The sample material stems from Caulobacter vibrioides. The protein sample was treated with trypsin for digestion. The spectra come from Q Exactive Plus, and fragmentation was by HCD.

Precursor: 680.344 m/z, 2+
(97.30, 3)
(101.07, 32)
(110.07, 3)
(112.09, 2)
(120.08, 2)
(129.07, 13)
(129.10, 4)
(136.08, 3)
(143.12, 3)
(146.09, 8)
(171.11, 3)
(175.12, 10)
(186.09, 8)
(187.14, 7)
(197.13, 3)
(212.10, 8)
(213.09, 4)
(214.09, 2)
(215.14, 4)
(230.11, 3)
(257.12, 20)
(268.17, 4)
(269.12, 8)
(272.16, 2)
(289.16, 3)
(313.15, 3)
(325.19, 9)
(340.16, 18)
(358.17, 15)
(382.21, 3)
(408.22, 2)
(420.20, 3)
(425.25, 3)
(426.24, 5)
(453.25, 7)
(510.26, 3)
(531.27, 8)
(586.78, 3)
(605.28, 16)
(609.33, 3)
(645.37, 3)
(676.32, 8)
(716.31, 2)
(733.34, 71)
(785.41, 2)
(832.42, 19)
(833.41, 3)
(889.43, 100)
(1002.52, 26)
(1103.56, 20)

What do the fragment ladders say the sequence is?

Precursor: m/z 680.344; charge: 2+; neutral mass: 1358.673 Da.

Start at 19.018 (water plus a proton) and follow the y series from the C-terminus:
y1 175.12: +156.10 = R
y2 289.16: +114.04 = N
y3 420.20: +131.04 = M
y5 605.28: +185.08 = a gap that could be A + N, or G + Q
y6 676.32: +71.04 = A
y7 733.34: +57.02 = G
y8 832.42: +99.08 = V
y9 889.43: +57.01 = G
y10 1002.52: +113.09 = L/I
y11 1103.56: +101.04 = T
Step from the final y ion to the whole peptide (MH+): 256.12 = possibly Q + Q

Start at 1.007 (a proton) and follow the b series from the N-terminus:
b(n) 129.07: +128.06 = a gap that could be Q, or A + G
b(n) 257.12: +128.05 = Q
b(n) 358.17: +101.05 = T

Partial sequence: [128.06]QTLGVGA[185.08]MNR. Read L as L or I.

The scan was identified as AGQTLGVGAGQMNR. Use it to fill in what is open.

Gap 128.06 -> AG (128.059)
Gap 185.08 -> GQ (185.080)
Total: 1358.672 Da calculated, 1358.673 Da from the precursor.

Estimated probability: 99%
Marked peaks: {"889.43": "y9+", "733.34": "y7+", "101.07": "a2+", "1002.52": "y10+", "1103.56": "y11+", "257.12": "b3+", "832.42": "y8+", "340.16": "b4-H2O+", "605.28": "y5+", "358.17": "b4+", "129.07": "b2+", "175.12": "y1+", "676.32": "y6+", "186.09": "internal GQ", "212.10": "internal QT-H2O", "187.14": "internal TL-CO", "453.25": "b5-H2O+", "215.14": "internal TL", "230.11": "internal QT", "197.13": "internal TL-H2O", "609.33": "b7-H2O+", "143.12": "internal LG-CO", "171.11": "internal LG", "420.20": "y3+", "289.16": "y2+", "510.26": "b6-H2O+", "716.31": "y7-NH3+", "272.16": "internal TLG", "112.09": "imm(R-NH3)"}